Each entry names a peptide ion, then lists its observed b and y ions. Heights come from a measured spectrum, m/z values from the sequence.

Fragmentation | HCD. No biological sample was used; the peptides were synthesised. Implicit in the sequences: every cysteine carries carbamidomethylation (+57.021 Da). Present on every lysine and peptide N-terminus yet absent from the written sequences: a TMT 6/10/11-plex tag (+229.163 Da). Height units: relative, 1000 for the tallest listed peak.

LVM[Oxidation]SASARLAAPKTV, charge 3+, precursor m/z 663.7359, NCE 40
219.134 : 50 y2
337.226 : 80 y4++
343.254 : 770 b1
372.744 : 20 y5++
442.323 : 380 b2
531.302 : 70 b8++
542.856 : 40 y8++
576.392 : 90 y3
578.374 : 140 y9++
589.358 : 90 b3
621.890 : 60 y10++
657.409 : 390 y11++
673.445 : 1000 y4
676.390 : 50 b4
700.925 : 190 y12++
744.482 : 320 y5
747.427 : 90 b5
774.443 : 30 y13++
815.519 : 250 y6
886.037 : 950 b13++
905.496 : 30 b7
928.603 : 180 y7

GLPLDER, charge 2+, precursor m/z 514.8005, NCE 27
175.119 : 100 y1
287.192 : 20 b1
304.162 : 1000 y2
400.276 : 100 b2
610.413 : 30 b4
629.325 : 20 y5
725.440 : 650 b5
854.482 : 40 b6

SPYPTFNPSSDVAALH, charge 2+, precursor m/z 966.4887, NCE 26
156.077 : 1000 y1
269.161 : 390 y2
317.202 : 290 b1
340.198 : 230 y3
411.235 : 180 y4
510.303 : 140 y5
577.318 : 410 b3
625.330 : 30 y6
678.333 : 40 y13++
775.419 : 80 b5
799.394 : 20 y8
808.391 : 60 y15++
896.447 : 150 y9
922.487 : 230 b6
1010.490 : 40 y10
1036.530 : 510 b7
1157.559 : 10 y11
1220.615 : 40 b9
1307.647 : 30 b10
1355.659 : 90 y13
1422.674 : 150 b11
1521.742 : 90 b12
1592.779 : 100 b13
1615.775 : 70 y15
1663.817 : 140 b14
1776.901 : 180 b15

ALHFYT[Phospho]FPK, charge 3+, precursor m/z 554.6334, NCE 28
237.168 : 90 y2++
276.179 : 260 b3++
301.207 : 10 b1
310.702 : 20 y3++
349.713 : 390 b4++
376.276 : 150 y1
414.291 : 60 b2
431.245 : 210 b5++
473.328 : 1000 y2
551.350 : 430 b3
556.275 : 30 y6++
595.286 : 10 b7++
620.397 : 190 y3
698.419 : 90 b4
801.411 : 10 y4
861.482 : 10 b5

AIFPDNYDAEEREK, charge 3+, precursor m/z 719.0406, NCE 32
301.207 : 290 b1
331.213 : 160 y3++
376.276 : 110 y1
395.735 : 340 y4++
414.291 : 330 b2
460.256 : 20 y5++
495.775 : 1000 y6++
505.318 : 110 y2
553.288 : 30 y7++
561.360 : 440 b3
634.820 : 30 y8++
661.419 : 20 y3
691.841 : 590 y9++
749.355 : 30 y10++
773.440 : 380 b5
797.881 : 410 y11++
825.902 : 30 b12++
871.415 : 310 y12++
887.482 : 100 b6
890.423 : 20 b13++
919.505 : 10 y5
927.957 : 170 y13++
1050.546 : 20 b7
1105.569 : 30 y7
1165.573 : 200 b8
1236.610 : 20 b9
1365.652 : 50 b10
1382.675 : 10 y9
1494.695 : 20 b11
1594.755 : 60 y11

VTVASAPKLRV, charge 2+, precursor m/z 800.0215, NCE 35
274.187 : 30 y2
329.239 : 1000 b1
387.271 : 60 y3
430.286 : 590 b2
529.355 : 370 b3
585.382 : 30 y9++
600.392 : 320 b4
606.889 : 60 b8++
635.906 : 110 y10++
663.431 : 50 b9++
687.424 : 190 b5
741.482 : 310 b10++
758.461 : 180 b6
841.582 : 320 y5
912.619 : 160 y6
999.651 : 340 y7
1070.688 : 510 y8
1169.757 : 240 y9
1270.804 : 770 y10

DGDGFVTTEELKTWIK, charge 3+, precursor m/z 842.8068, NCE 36
345.197 : 360 b1
376.276 : 960 y1
402.219 : 70 b2
489.360 : 390 y2
517.246 : 1000 b3
567.376 : 210 y5++
574.267 : 190 b4
623.918 : 290 y6++
675.439 : 400 y3
688.439 : 250 y7++
721.335 : 460 b5
752.961 : 70 y8++
776.487 : 490 y4
803.484 : 140 y9++
820.404 : 330 b6
854.008 : 230 y10++
875.967 : 370 b12++
903.542 : 50 y11++
921.452 : 100 b7
926.491 : 200 b13++
977.077 : 60 y12++
1005.587 : 320 y13++
1019.530 : 140 b14++
1022.499 : 40 b8
1063.101 : 40 y14++
1076.072 : 110 b15++
1091.612 : 90 y15++
1133.745 : 80 y5
1151.542 : 80 b9
1246.829 : 40 y6
1280.584 : 80 b10
1393.668 : 70 b11

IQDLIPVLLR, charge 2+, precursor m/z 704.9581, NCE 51
175.119 : 390 y1
288.203 : 50 y2
343.254 : 180 b1
401.287 : 40 y3
471.313 : 110 b2
586.340 : 1000 b3
597.408 : 90 y5
699.424 : 330 b4
710.492 : 20 y6
812.508 : 110 b5
823.576 : 70 y7